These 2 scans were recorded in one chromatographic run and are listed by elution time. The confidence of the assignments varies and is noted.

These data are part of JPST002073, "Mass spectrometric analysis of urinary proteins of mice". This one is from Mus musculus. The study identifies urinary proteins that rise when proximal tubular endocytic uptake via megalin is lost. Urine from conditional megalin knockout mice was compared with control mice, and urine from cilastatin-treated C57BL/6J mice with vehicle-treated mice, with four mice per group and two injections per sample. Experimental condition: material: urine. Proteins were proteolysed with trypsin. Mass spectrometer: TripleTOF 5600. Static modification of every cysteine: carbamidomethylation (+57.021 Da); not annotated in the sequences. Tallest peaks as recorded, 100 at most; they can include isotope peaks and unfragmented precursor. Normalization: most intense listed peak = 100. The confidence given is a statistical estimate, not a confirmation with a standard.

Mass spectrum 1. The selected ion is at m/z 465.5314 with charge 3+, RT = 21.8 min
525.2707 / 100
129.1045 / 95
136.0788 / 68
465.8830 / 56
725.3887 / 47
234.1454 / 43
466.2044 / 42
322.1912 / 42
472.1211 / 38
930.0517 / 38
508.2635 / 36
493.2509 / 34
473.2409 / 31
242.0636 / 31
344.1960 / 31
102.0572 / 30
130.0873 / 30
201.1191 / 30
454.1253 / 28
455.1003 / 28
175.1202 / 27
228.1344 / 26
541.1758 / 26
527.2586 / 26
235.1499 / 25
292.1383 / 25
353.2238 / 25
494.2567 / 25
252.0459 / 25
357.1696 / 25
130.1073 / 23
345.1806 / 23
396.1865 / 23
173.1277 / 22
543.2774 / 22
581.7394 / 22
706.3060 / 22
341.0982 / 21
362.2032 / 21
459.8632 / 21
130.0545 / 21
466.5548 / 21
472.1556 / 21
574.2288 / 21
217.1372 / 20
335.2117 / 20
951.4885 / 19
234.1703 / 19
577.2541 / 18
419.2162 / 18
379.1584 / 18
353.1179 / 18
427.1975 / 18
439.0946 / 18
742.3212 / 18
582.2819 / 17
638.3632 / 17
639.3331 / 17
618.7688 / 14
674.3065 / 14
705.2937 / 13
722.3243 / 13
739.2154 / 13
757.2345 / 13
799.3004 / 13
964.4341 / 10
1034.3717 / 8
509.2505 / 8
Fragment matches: none
Top candidate: no reliable match

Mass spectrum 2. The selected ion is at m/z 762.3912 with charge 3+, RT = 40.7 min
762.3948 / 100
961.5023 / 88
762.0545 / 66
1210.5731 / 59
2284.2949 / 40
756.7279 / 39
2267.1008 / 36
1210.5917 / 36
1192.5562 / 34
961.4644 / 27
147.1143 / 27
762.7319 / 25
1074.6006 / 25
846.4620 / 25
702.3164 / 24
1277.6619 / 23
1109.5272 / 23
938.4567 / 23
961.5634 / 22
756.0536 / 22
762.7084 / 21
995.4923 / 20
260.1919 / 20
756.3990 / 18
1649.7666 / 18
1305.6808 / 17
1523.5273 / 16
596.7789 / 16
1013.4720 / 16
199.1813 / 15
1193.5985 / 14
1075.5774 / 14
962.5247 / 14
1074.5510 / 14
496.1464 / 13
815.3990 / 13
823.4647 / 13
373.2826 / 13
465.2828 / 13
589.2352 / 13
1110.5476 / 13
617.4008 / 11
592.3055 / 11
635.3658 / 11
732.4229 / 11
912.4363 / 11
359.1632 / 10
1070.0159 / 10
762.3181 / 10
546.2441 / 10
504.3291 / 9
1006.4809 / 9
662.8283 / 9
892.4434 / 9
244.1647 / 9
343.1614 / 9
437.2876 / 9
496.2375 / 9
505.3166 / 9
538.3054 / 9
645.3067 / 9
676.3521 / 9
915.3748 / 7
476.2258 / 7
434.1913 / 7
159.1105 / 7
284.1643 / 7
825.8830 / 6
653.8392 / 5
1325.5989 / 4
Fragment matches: none
Top candidate: unassigned